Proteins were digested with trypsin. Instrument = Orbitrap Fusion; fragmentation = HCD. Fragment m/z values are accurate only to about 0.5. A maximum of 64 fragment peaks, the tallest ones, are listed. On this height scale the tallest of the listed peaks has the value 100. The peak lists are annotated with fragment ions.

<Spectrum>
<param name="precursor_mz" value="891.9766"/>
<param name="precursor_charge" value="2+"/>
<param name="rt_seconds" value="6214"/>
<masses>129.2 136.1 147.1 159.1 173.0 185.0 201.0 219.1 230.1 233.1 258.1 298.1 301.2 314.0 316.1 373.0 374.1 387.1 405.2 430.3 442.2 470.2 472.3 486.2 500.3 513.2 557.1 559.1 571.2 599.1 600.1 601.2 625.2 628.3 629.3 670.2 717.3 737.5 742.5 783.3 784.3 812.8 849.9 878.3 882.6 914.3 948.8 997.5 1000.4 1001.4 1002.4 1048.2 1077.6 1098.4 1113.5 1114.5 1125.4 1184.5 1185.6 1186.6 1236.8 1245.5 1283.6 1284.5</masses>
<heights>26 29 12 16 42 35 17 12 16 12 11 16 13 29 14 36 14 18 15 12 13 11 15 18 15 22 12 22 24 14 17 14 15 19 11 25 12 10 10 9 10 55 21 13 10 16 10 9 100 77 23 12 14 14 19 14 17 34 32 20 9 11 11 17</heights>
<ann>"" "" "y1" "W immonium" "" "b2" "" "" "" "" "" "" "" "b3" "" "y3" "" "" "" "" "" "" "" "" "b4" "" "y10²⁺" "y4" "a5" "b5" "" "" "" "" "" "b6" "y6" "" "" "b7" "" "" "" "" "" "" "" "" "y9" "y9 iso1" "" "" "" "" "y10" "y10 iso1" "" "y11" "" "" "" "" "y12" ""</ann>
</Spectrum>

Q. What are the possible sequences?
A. LAEWVAIPSVSAWPEK
Estimated confidence: 0.99

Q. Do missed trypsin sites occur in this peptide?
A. It has none.

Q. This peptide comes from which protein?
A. Cytosolic non-specific dipeptidase (cndp2.S, Q7T0R7), residues 22 to 37 (shared; other genes: 1).

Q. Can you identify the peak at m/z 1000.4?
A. You are looking at y9 at m/z 1000.4, which corresponds to the last 9 residues (PSVSAWPEK), charge 1+.

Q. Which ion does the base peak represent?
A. At m/z 1000.4: y9, corresponding to the last 9 residues (PSVSAWPEK), charge 1+.